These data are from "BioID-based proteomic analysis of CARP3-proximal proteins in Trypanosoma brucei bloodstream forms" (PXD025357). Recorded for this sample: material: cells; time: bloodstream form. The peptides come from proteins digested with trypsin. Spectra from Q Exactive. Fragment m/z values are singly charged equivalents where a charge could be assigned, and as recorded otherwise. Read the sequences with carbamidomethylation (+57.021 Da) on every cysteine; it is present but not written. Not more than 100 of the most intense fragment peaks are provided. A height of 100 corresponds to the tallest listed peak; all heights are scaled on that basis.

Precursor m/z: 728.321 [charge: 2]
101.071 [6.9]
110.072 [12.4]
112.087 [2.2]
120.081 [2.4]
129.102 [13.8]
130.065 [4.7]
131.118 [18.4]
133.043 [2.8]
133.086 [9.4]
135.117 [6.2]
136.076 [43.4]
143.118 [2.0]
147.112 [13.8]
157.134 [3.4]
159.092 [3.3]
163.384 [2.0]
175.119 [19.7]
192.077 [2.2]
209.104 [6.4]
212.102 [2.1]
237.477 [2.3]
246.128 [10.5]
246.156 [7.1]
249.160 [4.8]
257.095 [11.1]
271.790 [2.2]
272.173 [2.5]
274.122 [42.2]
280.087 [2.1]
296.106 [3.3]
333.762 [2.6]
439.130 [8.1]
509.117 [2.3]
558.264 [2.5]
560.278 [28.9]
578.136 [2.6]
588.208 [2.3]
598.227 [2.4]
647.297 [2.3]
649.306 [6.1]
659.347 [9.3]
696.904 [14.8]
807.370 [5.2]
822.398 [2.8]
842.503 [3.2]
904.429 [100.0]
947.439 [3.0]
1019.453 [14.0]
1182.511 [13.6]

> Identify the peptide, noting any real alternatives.
1. LCYDPSASQCVR - 99%

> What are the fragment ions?
101.07 imm(Q), 112.09 imm(R-NH3), 133.04 imm(C(cam)), 136.08 imm(Y), 175.12 y1, 246.13 a2, 274.12 b2, 439.13 int(CYD), 649.31 y5, 807.37 y7, 904.43 y8, 1019.45 y9, 1182.51 y10